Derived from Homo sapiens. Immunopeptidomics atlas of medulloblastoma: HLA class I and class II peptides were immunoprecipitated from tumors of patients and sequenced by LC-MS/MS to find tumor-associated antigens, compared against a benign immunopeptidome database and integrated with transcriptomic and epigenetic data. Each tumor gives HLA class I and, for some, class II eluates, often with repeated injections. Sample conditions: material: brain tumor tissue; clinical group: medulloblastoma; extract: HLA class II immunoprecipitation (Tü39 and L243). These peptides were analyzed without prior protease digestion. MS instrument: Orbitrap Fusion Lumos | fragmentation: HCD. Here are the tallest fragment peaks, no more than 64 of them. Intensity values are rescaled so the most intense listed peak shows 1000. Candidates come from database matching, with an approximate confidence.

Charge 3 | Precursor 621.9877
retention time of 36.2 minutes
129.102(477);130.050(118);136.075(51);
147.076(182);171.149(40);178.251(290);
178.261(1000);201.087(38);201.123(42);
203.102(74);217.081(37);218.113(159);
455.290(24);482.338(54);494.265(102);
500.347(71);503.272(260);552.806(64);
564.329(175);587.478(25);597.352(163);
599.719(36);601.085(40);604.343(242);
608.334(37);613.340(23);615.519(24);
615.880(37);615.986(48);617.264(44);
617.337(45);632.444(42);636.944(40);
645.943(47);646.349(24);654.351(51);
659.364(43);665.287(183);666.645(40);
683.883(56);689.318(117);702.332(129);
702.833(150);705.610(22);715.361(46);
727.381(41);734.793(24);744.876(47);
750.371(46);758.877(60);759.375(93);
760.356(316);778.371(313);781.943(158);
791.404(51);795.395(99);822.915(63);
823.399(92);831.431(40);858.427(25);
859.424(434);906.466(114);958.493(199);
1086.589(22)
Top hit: RESYELKVVAADRGSPS
Probability: 90%
Runners-up: -
Chemical formula: C79H130N24O28
Calculated mass: 1862.9486 Da
Intensity explained: 34%
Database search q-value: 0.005
Protein's organism: Homo sapiens
Measured neutral mass: 1862.941 Da
Residues the ladder does not order: R1-E5, A11-S15, P16-S17
Fragment ions:
mz,ion
136.08,imm(Y)
203.10,y2+
494.27,b8-H2O++
503.27,b8++
552.81,b9++
615.99,parent-H2O+++
665.29,b5+
689.32,y7+
750.37,a6+
760.36,y8+
778.37,b6+
822.92,b15-NH3++
831.43,b15++
859.42,y9+
906.47,b7+
958.49,y10+
1086.59,y11+